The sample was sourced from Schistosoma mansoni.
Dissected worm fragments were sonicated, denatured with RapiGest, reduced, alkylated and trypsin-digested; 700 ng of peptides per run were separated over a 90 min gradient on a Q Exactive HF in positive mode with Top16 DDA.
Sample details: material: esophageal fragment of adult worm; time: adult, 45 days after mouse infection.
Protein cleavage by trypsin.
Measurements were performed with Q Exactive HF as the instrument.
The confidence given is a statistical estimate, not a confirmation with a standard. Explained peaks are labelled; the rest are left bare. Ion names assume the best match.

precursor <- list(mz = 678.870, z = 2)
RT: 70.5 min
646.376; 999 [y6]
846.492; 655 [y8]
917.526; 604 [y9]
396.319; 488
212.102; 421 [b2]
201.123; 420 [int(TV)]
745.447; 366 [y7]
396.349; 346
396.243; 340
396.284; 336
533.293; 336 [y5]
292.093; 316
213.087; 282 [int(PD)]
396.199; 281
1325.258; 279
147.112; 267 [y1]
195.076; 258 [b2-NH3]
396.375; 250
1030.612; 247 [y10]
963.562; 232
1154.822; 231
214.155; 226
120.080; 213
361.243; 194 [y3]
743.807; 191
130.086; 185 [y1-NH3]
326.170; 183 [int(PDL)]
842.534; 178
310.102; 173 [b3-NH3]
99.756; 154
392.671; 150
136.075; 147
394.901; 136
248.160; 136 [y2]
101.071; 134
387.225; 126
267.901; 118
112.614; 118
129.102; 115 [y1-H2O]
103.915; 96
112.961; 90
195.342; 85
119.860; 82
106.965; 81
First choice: NPDLATVIGDITK
Estimated confidence: confident, 99%
Chemical formula: C59H101N15O21
Calculated monoisotopic mass: 1355.7296 Da
Share of listed intensity explained: 52%
Observed mass: 1355.725 Da
Order not shown by the fragments: N1-P2, G9-D10